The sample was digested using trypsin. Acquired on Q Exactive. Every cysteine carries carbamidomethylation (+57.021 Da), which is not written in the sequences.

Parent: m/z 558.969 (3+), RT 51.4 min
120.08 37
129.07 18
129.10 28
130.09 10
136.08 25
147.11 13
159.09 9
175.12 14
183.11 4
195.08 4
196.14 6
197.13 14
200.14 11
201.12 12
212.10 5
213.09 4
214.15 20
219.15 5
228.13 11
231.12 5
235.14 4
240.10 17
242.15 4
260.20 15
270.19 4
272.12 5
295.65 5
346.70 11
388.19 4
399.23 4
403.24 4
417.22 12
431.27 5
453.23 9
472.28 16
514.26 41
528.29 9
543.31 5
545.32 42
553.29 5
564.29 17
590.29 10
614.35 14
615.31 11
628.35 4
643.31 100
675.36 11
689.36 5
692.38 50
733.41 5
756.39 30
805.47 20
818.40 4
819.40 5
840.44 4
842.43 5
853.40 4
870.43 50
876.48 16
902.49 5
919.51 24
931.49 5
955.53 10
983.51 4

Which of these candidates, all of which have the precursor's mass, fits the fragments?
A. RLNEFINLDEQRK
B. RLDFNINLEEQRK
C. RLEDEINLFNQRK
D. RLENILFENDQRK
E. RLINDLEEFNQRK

The answer is C, RLEDEINLFNQRK. Matched ions (b and y): 3 for A, 4 for B, 15 for C, 4 for D and 7 for E.

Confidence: 0.99
Assigned peaks: 147.11 = y(1), 431.27 = y(3), 545.32 = y(4), 692.38 = y(5), 346.70 = y(5)²⁺, 805.47 = y(6), 403.24 = y(6)²⁺, 919.51 = y(7), 270.19 = b(2), 399.23 = b(3), 514.26 = b(4), 643.31 = b(5), 756.39 = b(6), 870.43 = b(7), 983.51 = b(8), 129.10 = y(1)-H2O, 130.09 = y(1)-NH3, 528.29 = y(4)-NH3, 675.36 = y(5)-NH3, 902.49 = y(7)-NH3, 853.40 = b(7)-NH3, 615.31 = a(5), 842.43 = a(7), 955.53 = a(8), 553.29 = parent-NH3³⁺, 200.14 = int(IN-CO), 228.13 = int(IN), 120.08 = imm F